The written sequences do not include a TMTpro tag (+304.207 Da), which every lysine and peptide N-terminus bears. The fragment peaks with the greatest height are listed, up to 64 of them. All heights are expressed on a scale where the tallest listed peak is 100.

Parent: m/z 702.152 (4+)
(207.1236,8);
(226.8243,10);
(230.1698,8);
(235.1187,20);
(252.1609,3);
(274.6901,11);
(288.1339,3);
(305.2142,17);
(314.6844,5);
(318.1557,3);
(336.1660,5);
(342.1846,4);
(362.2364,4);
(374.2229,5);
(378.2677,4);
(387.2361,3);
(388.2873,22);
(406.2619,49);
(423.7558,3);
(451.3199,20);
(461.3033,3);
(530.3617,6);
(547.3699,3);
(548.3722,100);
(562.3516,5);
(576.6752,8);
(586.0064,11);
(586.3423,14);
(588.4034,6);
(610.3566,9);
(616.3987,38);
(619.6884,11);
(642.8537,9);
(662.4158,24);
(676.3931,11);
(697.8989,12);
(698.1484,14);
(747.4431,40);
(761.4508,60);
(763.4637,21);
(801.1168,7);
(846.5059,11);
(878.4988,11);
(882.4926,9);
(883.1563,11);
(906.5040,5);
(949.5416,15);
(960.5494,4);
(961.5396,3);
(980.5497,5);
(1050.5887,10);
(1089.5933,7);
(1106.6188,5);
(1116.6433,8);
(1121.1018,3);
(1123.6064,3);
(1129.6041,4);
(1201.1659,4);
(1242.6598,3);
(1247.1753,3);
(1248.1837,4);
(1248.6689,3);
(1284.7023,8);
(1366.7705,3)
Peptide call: TPIMVNEKPHTWTNPK
Confidence: 99%
Modifications: only the fixed ones
Monoisotopic mass: 2804.5829 Da
Bond coverage: 13 of 15
Organism: Bdellovibrio bacteriovorus
Residues the ladder does not order: P2-I3, P9-H10
What each peak is: 548.3722 [y2]; 761.4508 [b8++]; 406.2619 [b1]; 747.4431 [b4]; 616.3987 [b3]; 662.4158 [y3]; 763.4637 [y4]; 451.3199 [y1]; 235.1187 [int(PH)]; 305.2142 [tag ion]; 949.5416 [y5]; 586.3423 [b10+++ isotope]; 698.1484 [prec-NH3++++ isotope]; 697.8989 [prec-NH3++++]; 846.5059 [b5]; 274.6901 [y2++]; 586.0064 [b10+++]; 619.6884 [b11+++]; 676.3931 [int(NEK)]; 878.4988 [b10++]; 1050.5887 [y6]; 642.8537 [y8++]; 1284.7023 [y8]; 207.1236 [int(PH-CO)]; 1089.5933 [b7]; 530.3617 [y2-H2O]; 588.4034 [a3]; 336.1660 [int(PHT)]; 980.5497 [y11++]; 562.3516 [int(EK)]; 960.5494 [b6]; 378.2677 [a1]; 342.1846 [int(PIM)]; 1121.1018 [b14-NH3++]; 288.1339 [int(TW)]; 318.1557 [int(PHT-H2O)]

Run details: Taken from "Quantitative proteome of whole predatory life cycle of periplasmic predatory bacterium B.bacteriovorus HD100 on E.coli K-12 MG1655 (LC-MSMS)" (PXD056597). Taxon: Bdellovibrio bacteriovorus HD100. Conditions of this sample: strain: HD100 and K-12 MG1655; material: cell pellet; genotype: wild type; medium: Ca/HEPES buffer. The proteins had been digested by trypsin. MS instrument: Orbitrap Fusion Lumos.